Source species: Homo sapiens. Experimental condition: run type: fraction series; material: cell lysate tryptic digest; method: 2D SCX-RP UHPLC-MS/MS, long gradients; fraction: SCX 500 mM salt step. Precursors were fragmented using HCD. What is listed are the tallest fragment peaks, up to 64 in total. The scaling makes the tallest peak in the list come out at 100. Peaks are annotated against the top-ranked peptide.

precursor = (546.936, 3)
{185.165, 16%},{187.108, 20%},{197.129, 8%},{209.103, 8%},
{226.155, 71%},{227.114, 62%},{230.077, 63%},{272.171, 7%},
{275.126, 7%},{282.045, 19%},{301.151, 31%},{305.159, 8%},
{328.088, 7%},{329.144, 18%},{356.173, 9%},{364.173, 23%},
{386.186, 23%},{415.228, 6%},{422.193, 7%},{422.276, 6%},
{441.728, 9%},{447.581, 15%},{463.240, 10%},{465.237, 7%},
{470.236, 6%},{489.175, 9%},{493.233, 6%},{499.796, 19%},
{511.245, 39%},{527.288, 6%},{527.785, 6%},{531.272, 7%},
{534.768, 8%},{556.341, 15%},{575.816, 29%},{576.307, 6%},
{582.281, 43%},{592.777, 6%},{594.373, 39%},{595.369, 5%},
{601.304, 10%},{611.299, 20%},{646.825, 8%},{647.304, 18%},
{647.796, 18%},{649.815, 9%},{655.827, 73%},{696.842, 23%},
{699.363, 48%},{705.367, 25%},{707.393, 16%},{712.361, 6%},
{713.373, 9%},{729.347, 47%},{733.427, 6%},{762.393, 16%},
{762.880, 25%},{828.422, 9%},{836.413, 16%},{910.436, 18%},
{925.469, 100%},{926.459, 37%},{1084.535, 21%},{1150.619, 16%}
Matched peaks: 227.114 [y2 +HA]; 364.173 [y3 +H]; 511.245 [y4 +F]; 582.281 [y5 +A]; 729.347 [y6 +F]; 828.422 [y7 +V]; 925.469 [y8 +P]; 463.240 [y8++]; 527.288 [y9++ +K]; 1150.619 [y10 +P]; 575.816 [y10++]; 655.827 [y11++ +C[+57.0215]]; 705.367 [y12++ +V]; 762.880 [y13++ +D]; 230.077 [b3 +GGD]; 329.144 [b4 +V]; 489.175 [b5 +C[+57.0215]]; 910.436 [b9]; 209.103 [y2-H2O]; 493.233 [y4-H2O]; 647.304 [y11-NH3++]; 696.842 [y12-NH3++]; 301.151 [a4]; 197.129 [internal PV]; 226.155 [internal PK]; 275.126 [internal HH]; 356.173 [internal AFH]; 386.186 [internal C[+57.0215]PK]; 422.193 [internal FHH]; 422.276 [internal PKPV]; 699.363 [internal PVFAFH]; 527.785 [y9++ isotope]
Suggested sequence: GGDVC[+57.0215]PKPVFAFHHA
Confidence: 99%
Next best: none
PTMs: carbamidomethylation on C5 | Theoretical neutral mass: 1637.7773 Da | Share of listed intensity explained: 68% | Source protein: Probable ATP-dependent RNA helicase DDX17 (DDX17, Q92841) | Protein positions: 162-176 | Taxon: Homo sapiens | Residues the ladder does not order: H14-A15